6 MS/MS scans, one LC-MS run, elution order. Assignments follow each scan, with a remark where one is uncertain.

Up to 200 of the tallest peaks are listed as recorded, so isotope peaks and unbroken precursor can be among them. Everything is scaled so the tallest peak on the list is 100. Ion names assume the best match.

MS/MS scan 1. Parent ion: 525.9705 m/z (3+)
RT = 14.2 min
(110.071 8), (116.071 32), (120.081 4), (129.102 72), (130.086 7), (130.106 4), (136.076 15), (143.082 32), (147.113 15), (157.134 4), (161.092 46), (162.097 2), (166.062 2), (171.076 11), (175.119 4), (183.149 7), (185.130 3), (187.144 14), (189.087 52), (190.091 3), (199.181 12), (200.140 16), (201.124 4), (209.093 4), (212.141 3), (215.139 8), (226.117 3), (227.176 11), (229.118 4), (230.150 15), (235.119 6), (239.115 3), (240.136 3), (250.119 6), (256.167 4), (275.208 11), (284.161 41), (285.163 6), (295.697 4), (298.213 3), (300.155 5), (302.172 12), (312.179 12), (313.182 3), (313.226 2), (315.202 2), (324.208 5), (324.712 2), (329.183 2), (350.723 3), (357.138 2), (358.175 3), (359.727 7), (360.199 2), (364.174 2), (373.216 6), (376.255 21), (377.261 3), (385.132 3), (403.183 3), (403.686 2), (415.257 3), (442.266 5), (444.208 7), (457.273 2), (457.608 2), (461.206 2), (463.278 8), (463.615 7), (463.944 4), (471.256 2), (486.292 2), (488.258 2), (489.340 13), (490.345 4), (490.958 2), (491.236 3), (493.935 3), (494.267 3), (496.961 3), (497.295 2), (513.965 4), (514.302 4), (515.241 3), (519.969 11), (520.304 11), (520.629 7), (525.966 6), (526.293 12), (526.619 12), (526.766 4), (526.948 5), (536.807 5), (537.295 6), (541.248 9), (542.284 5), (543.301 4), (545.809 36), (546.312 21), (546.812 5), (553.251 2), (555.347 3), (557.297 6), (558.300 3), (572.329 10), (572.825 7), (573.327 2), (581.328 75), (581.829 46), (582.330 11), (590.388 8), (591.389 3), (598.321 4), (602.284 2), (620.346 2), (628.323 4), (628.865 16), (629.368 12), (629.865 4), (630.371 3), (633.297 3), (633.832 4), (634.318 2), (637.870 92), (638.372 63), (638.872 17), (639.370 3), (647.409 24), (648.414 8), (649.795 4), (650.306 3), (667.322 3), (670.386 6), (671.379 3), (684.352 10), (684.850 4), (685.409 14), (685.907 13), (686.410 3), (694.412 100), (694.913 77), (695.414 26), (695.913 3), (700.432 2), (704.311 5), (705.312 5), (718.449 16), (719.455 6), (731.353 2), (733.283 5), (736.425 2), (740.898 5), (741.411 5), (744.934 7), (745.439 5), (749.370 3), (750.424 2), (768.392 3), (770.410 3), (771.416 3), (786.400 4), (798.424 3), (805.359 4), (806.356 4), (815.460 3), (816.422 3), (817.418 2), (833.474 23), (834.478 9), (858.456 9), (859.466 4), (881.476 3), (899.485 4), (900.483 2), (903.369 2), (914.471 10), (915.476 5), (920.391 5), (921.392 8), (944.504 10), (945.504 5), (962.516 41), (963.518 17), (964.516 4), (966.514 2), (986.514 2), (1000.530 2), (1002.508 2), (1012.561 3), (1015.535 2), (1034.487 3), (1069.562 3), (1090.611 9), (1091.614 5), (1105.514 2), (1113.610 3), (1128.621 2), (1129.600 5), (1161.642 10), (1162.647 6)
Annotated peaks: no ion series assigned
Shortlist: none found
Precursor neutral mass: 1574.890 Da

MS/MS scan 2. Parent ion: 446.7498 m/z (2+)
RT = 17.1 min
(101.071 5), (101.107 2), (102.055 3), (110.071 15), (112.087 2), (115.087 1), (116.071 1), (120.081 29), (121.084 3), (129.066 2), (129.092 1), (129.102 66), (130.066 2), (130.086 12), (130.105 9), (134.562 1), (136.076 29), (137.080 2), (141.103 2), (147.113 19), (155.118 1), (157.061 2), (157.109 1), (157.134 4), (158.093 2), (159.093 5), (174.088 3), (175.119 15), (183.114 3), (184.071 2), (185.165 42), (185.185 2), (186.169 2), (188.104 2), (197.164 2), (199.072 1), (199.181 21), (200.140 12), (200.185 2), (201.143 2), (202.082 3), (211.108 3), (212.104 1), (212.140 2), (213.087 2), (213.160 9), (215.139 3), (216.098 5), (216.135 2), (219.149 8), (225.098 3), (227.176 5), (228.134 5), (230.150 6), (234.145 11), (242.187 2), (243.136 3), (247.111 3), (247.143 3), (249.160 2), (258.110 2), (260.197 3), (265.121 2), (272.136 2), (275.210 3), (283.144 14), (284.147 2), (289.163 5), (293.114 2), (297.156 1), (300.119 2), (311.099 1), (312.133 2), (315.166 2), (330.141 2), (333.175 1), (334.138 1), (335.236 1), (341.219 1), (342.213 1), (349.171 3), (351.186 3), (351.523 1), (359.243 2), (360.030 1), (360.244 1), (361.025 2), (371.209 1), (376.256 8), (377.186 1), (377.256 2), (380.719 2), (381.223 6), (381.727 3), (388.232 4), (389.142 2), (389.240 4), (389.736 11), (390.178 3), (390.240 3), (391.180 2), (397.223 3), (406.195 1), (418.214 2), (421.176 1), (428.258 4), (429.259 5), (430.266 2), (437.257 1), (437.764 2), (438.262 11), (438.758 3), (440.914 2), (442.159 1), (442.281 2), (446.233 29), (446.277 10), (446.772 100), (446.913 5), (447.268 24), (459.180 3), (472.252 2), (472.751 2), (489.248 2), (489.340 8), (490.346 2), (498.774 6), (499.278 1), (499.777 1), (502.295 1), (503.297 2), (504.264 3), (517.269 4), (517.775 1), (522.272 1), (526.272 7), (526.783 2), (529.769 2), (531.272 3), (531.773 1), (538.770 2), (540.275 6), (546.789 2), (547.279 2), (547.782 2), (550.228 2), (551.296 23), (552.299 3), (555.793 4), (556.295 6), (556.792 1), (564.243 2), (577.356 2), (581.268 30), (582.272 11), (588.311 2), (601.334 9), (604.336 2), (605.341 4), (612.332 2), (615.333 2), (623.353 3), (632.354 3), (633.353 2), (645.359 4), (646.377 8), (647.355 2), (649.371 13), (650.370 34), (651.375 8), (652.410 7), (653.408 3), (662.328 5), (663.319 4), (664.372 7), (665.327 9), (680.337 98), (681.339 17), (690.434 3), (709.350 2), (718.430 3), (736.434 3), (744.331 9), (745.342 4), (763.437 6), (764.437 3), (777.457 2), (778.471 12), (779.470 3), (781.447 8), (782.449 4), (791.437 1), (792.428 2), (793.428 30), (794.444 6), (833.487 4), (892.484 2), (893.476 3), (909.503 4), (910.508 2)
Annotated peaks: 175.119 (y1), 388.232 (y3), 551.296 (y4), 680.337 (y5), 793.428 (y6), 213.160 (b2), 157.109 (y1-H2O), 158.093 (y1-NH3), 371.209 (y3-NH3), 662.328 (y5-H2O), 663.319 (y5-NH3), 185.165 (a2), 377.186 (int. YNV), 102.055 (immonium E), 112.087 (immonium R-NH3), 136.076 (immonium Y), 137.080 (immonium Y 13C), 186.169 (a2 13C), 552.299 (y4 13C), 681.339 (y5 13C)
Shortlist:
  VIEYNVR | 80%
  other | 20%
Precursor neutral mass: 891.485 Da

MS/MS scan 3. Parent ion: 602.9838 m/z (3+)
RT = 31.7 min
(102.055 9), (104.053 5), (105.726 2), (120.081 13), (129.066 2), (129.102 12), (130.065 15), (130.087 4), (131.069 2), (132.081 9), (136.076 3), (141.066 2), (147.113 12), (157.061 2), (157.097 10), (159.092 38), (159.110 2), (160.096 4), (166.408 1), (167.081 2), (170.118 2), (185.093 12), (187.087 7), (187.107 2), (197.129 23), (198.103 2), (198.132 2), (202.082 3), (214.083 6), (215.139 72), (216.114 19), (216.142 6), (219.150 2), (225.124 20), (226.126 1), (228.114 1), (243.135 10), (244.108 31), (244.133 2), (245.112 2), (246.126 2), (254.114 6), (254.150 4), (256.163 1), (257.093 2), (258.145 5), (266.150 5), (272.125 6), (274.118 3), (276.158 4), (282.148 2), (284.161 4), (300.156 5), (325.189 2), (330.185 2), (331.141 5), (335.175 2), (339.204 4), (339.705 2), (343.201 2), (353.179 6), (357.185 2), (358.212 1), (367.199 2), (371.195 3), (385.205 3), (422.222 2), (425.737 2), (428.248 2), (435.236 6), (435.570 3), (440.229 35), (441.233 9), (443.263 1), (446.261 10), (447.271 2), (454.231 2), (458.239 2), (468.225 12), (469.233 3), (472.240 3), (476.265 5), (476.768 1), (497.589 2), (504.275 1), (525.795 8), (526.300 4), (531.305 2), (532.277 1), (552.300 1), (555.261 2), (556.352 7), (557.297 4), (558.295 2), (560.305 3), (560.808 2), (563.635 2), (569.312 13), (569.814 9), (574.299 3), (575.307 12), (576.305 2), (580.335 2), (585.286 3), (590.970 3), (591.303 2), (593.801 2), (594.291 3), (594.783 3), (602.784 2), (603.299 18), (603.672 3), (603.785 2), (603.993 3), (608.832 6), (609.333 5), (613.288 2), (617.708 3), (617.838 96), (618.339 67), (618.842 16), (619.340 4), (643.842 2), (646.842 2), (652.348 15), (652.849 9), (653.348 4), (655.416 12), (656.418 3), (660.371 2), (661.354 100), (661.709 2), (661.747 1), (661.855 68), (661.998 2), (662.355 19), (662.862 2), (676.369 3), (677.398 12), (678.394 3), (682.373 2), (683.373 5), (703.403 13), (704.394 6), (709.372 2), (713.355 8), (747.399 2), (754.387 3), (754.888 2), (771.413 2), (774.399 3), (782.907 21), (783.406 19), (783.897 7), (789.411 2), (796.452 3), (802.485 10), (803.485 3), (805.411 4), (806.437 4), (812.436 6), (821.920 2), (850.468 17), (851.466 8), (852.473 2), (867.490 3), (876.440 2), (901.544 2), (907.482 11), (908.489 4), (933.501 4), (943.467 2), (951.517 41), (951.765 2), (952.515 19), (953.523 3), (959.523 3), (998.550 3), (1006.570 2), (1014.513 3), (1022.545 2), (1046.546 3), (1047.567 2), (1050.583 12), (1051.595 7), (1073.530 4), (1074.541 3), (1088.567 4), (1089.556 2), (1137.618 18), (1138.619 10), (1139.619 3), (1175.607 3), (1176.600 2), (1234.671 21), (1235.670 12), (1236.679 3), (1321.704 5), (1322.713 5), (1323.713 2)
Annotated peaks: no ion series assigned
Shortlist: not identified
Precursor neutral mass: 1805.930 Da

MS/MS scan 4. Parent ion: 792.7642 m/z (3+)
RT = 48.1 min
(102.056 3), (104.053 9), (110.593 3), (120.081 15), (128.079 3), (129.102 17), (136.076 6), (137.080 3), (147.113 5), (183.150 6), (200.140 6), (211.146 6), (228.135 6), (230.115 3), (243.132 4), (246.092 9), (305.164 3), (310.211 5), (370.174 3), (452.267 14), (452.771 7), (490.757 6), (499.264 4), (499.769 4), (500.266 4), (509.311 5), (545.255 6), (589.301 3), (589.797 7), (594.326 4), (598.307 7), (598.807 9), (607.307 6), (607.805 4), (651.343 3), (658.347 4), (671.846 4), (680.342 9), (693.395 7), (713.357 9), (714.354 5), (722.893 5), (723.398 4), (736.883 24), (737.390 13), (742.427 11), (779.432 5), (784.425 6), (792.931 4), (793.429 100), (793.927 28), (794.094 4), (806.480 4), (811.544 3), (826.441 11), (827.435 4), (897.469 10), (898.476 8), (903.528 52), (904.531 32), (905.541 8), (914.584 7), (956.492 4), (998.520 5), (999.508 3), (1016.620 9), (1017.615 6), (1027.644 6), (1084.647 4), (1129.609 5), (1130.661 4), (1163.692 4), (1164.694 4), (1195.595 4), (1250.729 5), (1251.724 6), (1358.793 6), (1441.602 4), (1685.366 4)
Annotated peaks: no ion series assigned
Shortlist: unassigned
Precursor neutral mass: 2375.271 Da

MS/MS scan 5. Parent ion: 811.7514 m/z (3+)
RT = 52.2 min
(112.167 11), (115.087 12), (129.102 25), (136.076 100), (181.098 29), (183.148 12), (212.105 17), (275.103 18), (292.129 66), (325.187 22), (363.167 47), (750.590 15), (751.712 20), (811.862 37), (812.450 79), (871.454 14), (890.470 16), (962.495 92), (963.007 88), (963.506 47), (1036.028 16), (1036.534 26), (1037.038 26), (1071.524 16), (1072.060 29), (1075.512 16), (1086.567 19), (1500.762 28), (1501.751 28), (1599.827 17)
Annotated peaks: 1086.567 (y9), 1500.762 (y12), 1599.827 (y13), 962.495 (y16 2+), 1036.028 (y17 2+), 292.129 (b2), 363.167 (b3), 275.103 (b2-NH3), 212.105 (int. PN), 325.187 (int. PNI), 136.076 (immonium Y), 1036.534 (y17 2+ 13C), 1037.038 (y17 2+ 13C2)
Shortlist:
  YQAFPNIVWDISKEALYYGR | 90%
Error: +6.5 ppm | Explained intensity: 50% | Bonds covered: 6 of 19 | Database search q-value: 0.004 | Precursor neutral mass: 2432.232 Da

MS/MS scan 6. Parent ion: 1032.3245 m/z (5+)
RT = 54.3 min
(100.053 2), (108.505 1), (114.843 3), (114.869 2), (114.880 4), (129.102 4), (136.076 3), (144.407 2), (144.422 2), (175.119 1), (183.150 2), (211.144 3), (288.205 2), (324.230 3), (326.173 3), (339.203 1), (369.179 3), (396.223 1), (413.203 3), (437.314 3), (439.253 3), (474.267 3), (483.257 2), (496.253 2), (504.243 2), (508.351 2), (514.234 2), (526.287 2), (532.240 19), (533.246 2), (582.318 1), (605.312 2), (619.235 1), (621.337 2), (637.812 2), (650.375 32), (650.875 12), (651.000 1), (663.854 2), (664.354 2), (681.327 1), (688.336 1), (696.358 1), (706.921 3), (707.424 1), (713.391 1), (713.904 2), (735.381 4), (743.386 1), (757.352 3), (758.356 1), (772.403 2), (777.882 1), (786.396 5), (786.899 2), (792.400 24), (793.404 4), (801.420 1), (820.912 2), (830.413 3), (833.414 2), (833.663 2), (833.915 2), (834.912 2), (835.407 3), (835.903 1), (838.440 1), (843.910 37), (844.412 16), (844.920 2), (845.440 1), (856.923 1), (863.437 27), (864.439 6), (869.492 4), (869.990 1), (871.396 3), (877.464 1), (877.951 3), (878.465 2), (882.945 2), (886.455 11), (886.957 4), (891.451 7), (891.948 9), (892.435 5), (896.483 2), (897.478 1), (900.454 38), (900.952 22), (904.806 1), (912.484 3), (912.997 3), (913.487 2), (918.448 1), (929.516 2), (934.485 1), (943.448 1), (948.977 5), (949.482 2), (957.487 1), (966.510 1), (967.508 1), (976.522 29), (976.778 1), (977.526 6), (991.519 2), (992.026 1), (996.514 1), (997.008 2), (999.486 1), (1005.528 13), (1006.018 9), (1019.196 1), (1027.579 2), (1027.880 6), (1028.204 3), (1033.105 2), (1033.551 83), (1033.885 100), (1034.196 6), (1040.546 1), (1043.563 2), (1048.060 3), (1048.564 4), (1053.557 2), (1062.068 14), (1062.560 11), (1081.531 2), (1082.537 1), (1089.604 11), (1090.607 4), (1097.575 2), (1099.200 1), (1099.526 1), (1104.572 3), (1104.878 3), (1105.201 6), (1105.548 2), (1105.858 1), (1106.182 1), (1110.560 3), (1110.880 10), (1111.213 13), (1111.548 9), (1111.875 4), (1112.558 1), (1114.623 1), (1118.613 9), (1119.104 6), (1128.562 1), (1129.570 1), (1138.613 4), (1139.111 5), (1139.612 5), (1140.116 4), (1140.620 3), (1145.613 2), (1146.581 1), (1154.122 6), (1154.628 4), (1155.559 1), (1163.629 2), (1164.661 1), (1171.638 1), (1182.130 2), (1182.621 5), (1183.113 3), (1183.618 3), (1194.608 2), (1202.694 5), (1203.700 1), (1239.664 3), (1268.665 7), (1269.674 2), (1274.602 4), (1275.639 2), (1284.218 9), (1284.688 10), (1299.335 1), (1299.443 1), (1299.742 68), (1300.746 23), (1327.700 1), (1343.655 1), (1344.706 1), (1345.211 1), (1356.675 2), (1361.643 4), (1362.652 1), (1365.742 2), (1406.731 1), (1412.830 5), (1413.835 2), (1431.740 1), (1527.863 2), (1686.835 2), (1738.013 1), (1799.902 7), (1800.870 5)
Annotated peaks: no ion series assigned
Shortlist: unidentified
Precursor neutral mass: 5156.586 Da

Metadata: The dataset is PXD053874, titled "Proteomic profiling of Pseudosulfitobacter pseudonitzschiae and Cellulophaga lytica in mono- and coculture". The study's record names Cellulophaga lytica and Pseudosulfitobacter pseudonitzschiae. Recorded for this sample: material: cells from agar colonies; medium: RMAR agar (1.2% agar). The proteins were cleaved with trypsin. Peptides were fragmented with HCD and the spectra were recorded on Orbitrap Exploris 480.